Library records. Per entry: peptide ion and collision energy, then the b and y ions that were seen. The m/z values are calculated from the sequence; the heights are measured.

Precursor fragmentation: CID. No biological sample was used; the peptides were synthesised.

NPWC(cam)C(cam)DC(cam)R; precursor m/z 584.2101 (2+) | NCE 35
175.119 20 "y1"
212.103 30 "b2"
335.150 689 "y2"
385.623 20 "y5(2+)"
398.182 220 "b3"
450.177 90 "y3"
478.662 989 "y6(2+)"
527.189 999 "y7(2+)"
558.213 90 "b4"
610.207 390 "y4"
718.244 10 "b5"
770.238 689 "y5"
833.271 450 "b6"
956.317 250 "y6"
993.301 30 "b7"

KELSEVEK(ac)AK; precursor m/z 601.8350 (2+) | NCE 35
218.150 40 "y2"
258.145 90 "b2"
371.229 120 "b3"
388.255 200 "y3"
458.261 40 "b4"
493.264 20 "b8(2+)"
517.298 190 "y4"
528.782 10 "b9(2+)"
537.787 10 "y9(2+)"
587.304 90 "b5"
616.366 260 "y5"
686.372 100 "b6"
745.409 210 "y6"
815.415 130 "b7"
832.441 709 "y7"
945.525 979 "y8"
985.520 110 "b8"
1056.557 290 "b9"
1074.568 999 "y9"

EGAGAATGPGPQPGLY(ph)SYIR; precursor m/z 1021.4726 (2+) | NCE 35
451.266 20 "y3"
457.204 10 "b6"
538.298 80 "y4"
558.252 20 "b7"
615.273 20 "b8"
637.302 10 "y10(2+)"
665.813 10 "y11(2+)"
714.340 110 "y12(2+)"
742.850 210 "y13(2+)"
769.348 20 "b10"
781.328 110 "y5"
793.374 170 "y14(2+)"
828.893 140 "y15(2+)"
864.411 60 "y16(2+)"
892.922 50 "y17(2+)"
894.412 40 "y6"
928.441 70 "y18(2+)"
951.434 50 "y7"
956.951 20 "y19(2+)"
994.459 310 "b12"
1048.486 999 "y8"
1261.617 40 "b15"
1273.598 150 "y10"
1330.619 110 "y11"
1427.672 380 "y12"
1484.693 210 "y13"
1504.647 20 "b16"
1585.741 100 "y14"
1656.778 30 "y15"
1867.826 20 "b19"

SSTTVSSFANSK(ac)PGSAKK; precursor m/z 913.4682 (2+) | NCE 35
275.208 10 "y2"
346.245 20 "y3"
377.167 20 "b4"
433.277 20 "y4"
476.235 50 "b5"
479.769 20 "y9(2+)"
490.298 20 "y5"
515.288 30 "y10(2+)"
563.267 10 "b6"
587.351 999 "y6"
588.822 30 "y11(2+)"
632.338 40 "y12(2+)"
650.299 20 "b7"
668.823 20 "b13(2+)"
675.854 140 "y13(2+)"
697.333 50 "b14(2+)"
725.388 160 "y14(2+)"
757.457 130 "y7"
776.368 90 "b16(2+)"
797.368 40 "b8"
826.436 250 "y16(2+)"
840.415 60 "b17(2+)"
844.489 190 "y8"
868.405 40 "b9"
869.952 30 "y17(2+)"
958.532 330 "y9"
982.448 30 "b10"
1029.569 400 "y10"
1069.480 60 "b11"
1176.637 320 "y11"
1239.585 100 "b12"
1263.669 230 "y12"
1350.701 599 "y13"
1449.770 80 "y14"
1480.691 10 "b15"
1550.817 10 "y15"
1551.729 20 "b16"
1679.823 10 "b17"

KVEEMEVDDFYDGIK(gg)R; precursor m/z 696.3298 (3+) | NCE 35
228.171 30 "b2"
243.632 90 "b4(2+)"
265.674 30 "y3(2+)"
294.185 110 "y4(2+)"
309.152 30 "b5(2+)"
351.698 90 "y5(2+)"
357.213 230 "b3"
373.673 100 "b6(2+)"
417.257 320 "y2"
423.207 70 "b7(2+)"
433.230 290 "y6(2+)"
480.721 30 "b8(2+)"
486.256 80 "b4"
506.764 180 "y7(2+)"
530.341 180 "y3"
538.234 210 "b9(2+)"
564.278 290 "y8(2+)"
587.362 999 "y4"
611.768 330 "b10(2+)"
617.296 180 "b5"
621.791 320 "y9(2+)"
671.325 220 "y10(2+)"
702.389 380 "y5"
735.847 80 "y11(2+)"
746.339 280 "b6"
750.814 120 "b12(2+)"
779.324 230 "b13(2+)"
801.367 130 "y12(2+)"
835.866 180 "b14(2+)"
845.407 260 "b7"
865.453 619 "y6"
930.409 180 "y14(2+)"
956.935 160 "b15(2+)"
960.434 170 "b8"
979.944 260 "y15(2+)"
1012.521 100 "y7"
1075.461 400 "b9"
1127.548 30 "y8"
1222.530 260 "b10"
1242.575 70 "y9"
1385.593 40 "b11"
1500.620 30 "b12"
1557.641 30 "b13"

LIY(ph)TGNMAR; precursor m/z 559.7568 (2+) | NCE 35
175.119 20 "y1"
227.175 120 "b2"
246.156 30 "y2"
274.634 10 "y5(2+)"
377.197 30 "y3"
446.673 20 "y7(2+)"
470.205 220 "b3"
491.239 20 "y4"
503.215 180 "y8(2+)"
548.261 100 "y5"
571.253 30 "b4"
649.309 250 "y6"
742.317 20 "b6"
873.358 20 "b7"
892.338 999 "y7"
944.395 20 "b8"
1005.422 20 "y8"

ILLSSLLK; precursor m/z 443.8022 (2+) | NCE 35
147.113 10 "y1"
227.175 380 "b2"
340.259 40 "b3"
427.292 10 "b4"
460.313 20 "y4"
547.345 130 "y5"
660.429 999 "y6"
773.513 60 "y7"

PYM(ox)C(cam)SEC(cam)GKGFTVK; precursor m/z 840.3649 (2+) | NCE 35
246.181 30 "y2"
261.123 100 "b2"
347.229 120 "y3"
408.159 270 "b3"
494.297 90 "y4"
513.258 20 "y9(2+)"
551.319 629 "y5"
556.774 10 "y10(2+)"
565.209 10 "b9(2+)"
568.189 140 "b4"
636.789 40 "y11(2+)"
655.221 80 "b5"
667.254 60 "b11(2+)"
679.414 170 "y6"
710.307 999 "y12(2+)"
717.778 110 "b12(2+)"
736.435 290 "y7"
767.312 170 "b13(2+)"
784.264 340 "b6"
791.839 250 "y13(2+)"
896.466 599 "y8"
944.295 130 "b7"
1001.316 70 "b8"
1025.508 230 "y9"
1112.541 430 "y10"
1129.411 370 "b9"
1186.433 50 "b10"
1272.571 420 "y11"
1333.501 220 "b11"
1419.607 100 "y12"
1434.549 90 "b12"
1533.617 130 "b13"

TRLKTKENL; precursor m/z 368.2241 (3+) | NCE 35
129.582 55 "b2(2+)"
132.102 111 "y1"
250.171 111 "b4(2+)"
258.156 83 "b2"
300.695 55 "b5(2+)"
302.669 55 "y5(2+)"
371.240 55 "b3"
429.264 139 "b7(2+)"
486.285 999 "b8(2+)"
499.335 416 "b4"
503.282 55 "y4"
604.330 111 "y5"

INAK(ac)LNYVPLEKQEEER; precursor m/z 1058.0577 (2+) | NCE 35
433.204 10 "y3"
469.277 30 "b4"
562.247 20 "y4"
582.361 20 "b5"
690.305 30 "y5"
696.404 20 "b6"
818.400 90 "y6"
823.923 30 "y13(2+)"
841.959 40 "b14(2+)"
859.467 40 "b7"
908.976 50 "y14(2+)"
944.494 70 "y15(2+)"
947.443 40 "y7"
958.536 80 "b8"
1001.516 30 "y16(2+)"
1157.580 999 "y9"
1256.648 230 "y10"
1419.711 110 "y11"
1533.754 170 "y12"
1553.869 10 "b13"
1646.838 80 "y13"
1682.911 10 "b14"
1811.954 20 "b15"
1940.996 10 "b16"

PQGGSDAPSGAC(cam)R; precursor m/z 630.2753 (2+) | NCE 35
226.119 200 "b2"
283.140 50 "b3"
335.150 80 "y2"
340.162 40 "b4"
406.187 20 "y3"
427.194 50 "b5"
460.698 20 "y9(2+)"
463.208 60 "y4"
489.209 20 "y10(2+)"
542.221 669 "b6"
550.240 70 "y5"
581.749 160 "y12(2+)"
613.258 669 "b7"
647.293 969 "y6"
710.310 20 "b8"
718.330 999 "y7"
797.342 20 "b9"
833.357 150 "y8"
854.364 20 "b10"
920.389 90 "y9"
925.401 40 "b11"
977.411 130 "y10"
1034.432 979 "y11"
1085.432 20 "b12"
1162.491 20 "y12"

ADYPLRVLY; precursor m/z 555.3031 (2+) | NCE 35
182.081 450 "y1"
187.071 10 "b2"
295.165 120 "y2"
350.135 120 "b3"
380.739 90 "y6(2+)"
394.234 40 "y3"
408.224 80 "b7(2+)"
447.187 20 "b4"
462.271 370 "y7(2+)"
464.766 779 "b8(2+)"
519.785 20 "y8(2+)"
550.335 40 "y4"
663.419 30 "y5"
716.373 80 "b6"
760.472 400 "y6"
815.441 200 "b7"
923.535 40 "y7"
928.525 999 "b8"

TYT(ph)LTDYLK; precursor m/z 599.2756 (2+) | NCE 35
260.197 60 "y2"
265.118 400 "b2"
269.647 10 "y4(2+)"
376.713 80 "y6(2+)"
423.260 230 "y3"
446.132 200 "b3"
467.220 40 "y7(2+)"
538.287 280 "y4"
548.752 340 "y8(2+)"
559.216 140 "b4"
639.335 749 "y5"
660.264 60 "b5"
752.419 290 "y6"
775.291 90 "b6"
933.433 999 "y7"
938.354 20 "b7"
1051.438 60 "b8"
1096.496 20 "y8"